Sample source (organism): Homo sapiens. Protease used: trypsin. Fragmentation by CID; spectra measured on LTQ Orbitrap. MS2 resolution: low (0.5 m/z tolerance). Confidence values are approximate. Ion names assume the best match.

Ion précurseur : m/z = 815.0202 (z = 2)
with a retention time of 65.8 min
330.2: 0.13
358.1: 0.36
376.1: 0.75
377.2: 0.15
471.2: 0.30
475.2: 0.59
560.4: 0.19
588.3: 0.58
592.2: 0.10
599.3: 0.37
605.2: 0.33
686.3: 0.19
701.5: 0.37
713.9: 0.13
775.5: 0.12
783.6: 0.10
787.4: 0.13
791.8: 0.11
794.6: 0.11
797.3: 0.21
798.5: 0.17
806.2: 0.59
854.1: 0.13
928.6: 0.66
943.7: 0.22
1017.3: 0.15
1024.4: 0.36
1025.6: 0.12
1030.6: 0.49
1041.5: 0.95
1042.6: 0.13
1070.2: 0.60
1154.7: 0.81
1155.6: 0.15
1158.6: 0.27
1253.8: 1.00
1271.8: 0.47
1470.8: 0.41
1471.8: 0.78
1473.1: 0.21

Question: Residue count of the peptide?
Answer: Residues: 10.

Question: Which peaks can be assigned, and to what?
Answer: [(376.1, "y1 +K(tmt)"), (475.2, "y2 +V"), (588.3, "y3 +L"), (701.5, "y4 +L"), (943.7, "y6 +EL"), (1030.6, "y7 +S"), (1158.6, "y8 +Q"), (1271.8, "y9 +L"), (358.1, "b1 +(tmt)-Q"), (471.2, "b2 +L"), (599.3, "b3 +Q"), (686.3, "b4 +S"), (1041.5, "b7 +ELL"), (1154.7, "b8 +L"), (1253.8, "b9 +V"), (797.3, "b5-H2O"), (330.2, "a1"), (787.4, "a5"), (806.2, "precursor-H2O^2"), (377.2, "y1 iso1"), (1042.6, "b7 iso1"), (1155.6, "b8 iso1")]

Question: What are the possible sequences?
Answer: (tmt)-QLQSELLLVK(tmt) (99%)

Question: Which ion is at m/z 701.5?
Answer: At m/z 701.5 the ion is y4, which denotes the last 4 residues (LLVK), charge 1+.

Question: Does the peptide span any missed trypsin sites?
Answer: None present.

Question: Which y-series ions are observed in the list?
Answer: y1, y2, y3, y4, y6, y7, y8 and y9.